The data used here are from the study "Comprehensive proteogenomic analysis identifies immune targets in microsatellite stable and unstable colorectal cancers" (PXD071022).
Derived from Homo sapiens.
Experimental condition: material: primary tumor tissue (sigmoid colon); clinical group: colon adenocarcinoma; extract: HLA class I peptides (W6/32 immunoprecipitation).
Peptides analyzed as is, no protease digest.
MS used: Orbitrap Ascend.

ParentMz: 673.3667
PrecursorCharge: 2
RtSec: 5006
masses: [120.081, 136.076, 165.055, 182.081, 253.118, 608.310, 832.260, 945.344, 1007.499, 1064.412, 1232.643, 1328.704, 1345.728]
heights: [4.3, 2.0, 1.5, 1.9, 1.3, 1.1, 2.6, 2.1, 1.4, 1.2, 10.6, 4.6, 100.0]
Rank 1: REMEALQSLRL (60%); something else (40%)
Observed mass: 1344.719 Da
Peak assignments: {"p": 1345.728}